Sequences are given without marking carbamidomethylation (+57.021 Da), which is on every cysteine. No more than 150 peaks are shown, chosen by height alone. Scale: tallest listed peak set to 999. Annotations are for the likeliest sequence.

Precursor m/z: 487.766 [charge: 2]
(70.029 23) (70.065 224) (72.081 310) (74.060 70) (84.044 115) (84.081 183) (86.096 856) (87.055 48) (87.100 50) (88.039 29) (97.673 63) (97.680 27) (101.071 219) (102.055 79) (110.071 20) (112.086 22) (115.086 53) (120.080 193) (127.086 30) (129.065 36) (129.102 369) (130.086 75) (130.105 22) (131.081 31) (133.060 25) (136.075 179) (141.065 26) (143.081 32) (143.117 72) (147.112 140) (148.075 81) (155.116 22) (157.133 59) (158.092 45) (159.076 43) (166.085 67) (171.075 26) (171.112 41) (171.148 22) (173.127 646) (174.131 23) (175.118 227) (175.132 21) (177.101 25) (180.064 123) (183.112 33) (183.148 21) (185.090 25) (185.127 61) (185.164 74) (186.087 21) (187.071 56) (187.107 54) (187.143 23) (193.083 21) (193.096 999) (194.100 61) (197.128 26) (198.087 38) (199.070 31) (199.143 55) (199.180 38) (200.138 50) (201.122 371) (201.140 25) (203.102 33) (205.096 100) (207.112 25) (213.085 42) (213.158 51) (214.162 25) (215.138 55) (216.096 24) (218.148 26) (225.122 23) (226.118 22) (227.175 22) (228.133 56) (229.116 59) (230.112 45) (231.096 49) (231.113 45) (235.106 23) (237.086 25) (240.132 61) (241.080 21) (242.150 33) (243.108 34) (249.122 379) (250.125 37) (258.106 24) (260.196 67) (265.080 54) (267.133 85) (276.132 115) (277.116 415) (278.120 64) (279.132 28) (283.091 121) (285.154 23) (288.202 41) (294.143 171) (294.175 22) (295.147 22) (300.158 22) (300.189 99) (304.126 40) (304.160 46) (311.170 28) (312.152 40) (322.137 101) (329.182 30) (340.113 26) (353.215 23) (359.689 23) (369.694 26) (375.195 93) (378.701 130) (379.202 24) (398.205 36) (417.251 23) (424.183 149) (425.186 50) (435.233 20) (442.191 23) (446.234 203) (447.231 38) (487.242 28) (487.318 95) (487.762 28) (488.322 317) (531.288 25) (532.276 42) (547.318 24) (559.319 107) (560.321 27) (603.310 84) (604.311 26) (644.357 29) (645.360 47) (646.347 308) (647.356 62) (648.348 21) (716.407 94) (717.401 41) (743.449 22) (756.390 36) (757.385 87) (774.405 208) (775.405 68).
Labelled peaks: 175.118 is y1, 304.160 is y2, 375.195 is y3, 446.234 is y4, 559.319 is y5, 646.347 is y6, 774.405 is y7, 201.122 is b2, 329.182 is b3, 158.092 is y1-17, 756.390 is y7-18, 757.385 is y7-17, 378.701 is y7-18^2, 183.112 is b2-18, 311.170 is b3-18, 312.152 is b3-17, 398.205 is b4-18, 173.127 is a2, 487.762 is precursor^2, 84.044 is imm. Q-17, 86.096 is imm. L/I, 101.071 is imm. Q, 112.086 is imm. R-17, 87.100 is imm. L/I M+1, 174.131 is a2 M+1, 379.202 is y7-18^2 M+1, 560.321 is y5 M+1, 647.356 is y6 M+1, 775.405 is y7 M+1
ID: SLQSLAAQ[Deamidated]R [very strong]
Molecular formula: C40H71N13O15 | Matched intensity: 32% | Bonds covered: 7 of 8 | Observed mass: 973.517 Da | Order taken from the database: S1-L2

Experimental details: Protease for the digest: trypsin. Note that the data were acquired on Q Exactive Plus with HCD fragmentation.